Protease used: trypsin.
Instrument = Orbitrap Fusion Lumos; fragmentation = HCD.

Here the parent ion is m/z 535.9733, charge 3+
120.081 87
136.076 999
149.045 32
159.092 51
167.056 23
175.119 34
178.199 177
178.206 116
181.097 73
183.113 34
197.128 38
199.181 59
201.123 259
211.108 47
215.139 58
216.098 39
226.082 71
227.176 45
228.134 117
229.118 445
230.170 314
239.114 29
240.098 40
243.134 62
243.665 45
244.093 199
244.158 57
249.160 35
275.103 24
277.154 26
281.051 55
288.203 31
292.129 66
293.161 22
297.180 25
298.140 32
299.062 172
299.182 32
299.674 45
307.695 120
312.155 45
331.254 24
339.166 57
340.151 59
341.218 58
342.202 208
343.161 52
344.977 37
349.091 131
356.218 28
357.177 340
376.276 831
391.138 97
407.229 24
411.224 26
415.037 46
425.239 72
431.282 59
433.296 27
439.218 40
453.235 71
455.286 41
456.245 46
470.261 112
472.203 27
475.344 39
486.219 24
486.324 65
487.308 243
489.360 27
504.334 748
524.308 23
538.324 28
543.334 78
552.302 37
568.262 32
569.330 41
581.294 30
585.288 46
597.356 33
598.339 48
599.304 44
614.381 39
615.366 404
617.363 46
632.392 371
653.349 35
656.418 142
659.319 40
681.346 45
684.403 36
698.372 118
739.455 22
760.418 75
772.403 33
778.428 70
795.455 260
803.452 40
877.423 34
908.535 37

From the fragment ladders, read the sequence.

Precursor record: m/z 535.9733 | charge 3+ | neutral mass 1604.898 Da.

Reading the y ions from the C-terminus, with water plus a proton (19.018) as the start:
y1 376.276: +357.258 = K(+229.16)
y2 504.334: +128.058 = Q
y3 632.392: +128.058 = Q
y4 795.455: +163.063 = Y
y5 908.535: +113.080 = L/I
Going from the last y ion to the whole peptide (MH+): 697.37 = residues left unassigned

b series, N-terminal residue first, counted from a proton (1.007):
b2 229.118: +228.111 = a gap consistent with D + L/I, or E + V, or M + P
b3 342.202: +113.084 = L/I
b4 455.286: +113.084 = L/I
b5 569.330: +114.044 = N
b6 698.372: +129.042 = E

Sequence with mass gaps: <gap 228.111>LLNELYQQK[TMT6plex]. L = Leu or Ile.

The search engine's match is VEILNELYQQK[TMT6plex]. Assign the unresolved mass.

The gap of 228.111 is VE, calculated 228.111.
The peptide's calculated mass is 1604.898 Da.

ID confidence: confident
Ion assignments: {"376.28": "y1", "504.33": "y2", "632.39": "y3", "795.46": "y4", "908.54": "y5", "229.12": "b2", "342.20": "b3", "455.29": "b4", "569.33": "b5", "698.37": "b6", "486.32": "y2-18", "487.31": "y2-17", "244.16": "y2-17^2", "614.38": "y3-18", "615.37": "y3-17", "778.43": "y4-17", "211.11": "b2-18", "552.30": "b5-17", "681.35": "b6-17", "201.12": "a2", "803.45": "parent^2", "199.18": "internal-IL-28", "215.14": "internal-EI-28", "216.10": "internal-NE-28", "226.08": "internal-NE-18", "227.18": "internal-IL", "228.13": "internal-LN", "243.13": "internal-EI", "244.09": "internal-NE", "249.16": "internal-LY-28", "277.15": "internal-LY", "292.13": "internal-YQ", "339.17": "internal-LNE-18", "341.22": "internal-ILN", "356.22": "internal-EIL", "357.18": "internal-LNE", "470.26": "internal-EILN", "136.08": "imm(Y)", "230.17": "tag ion"}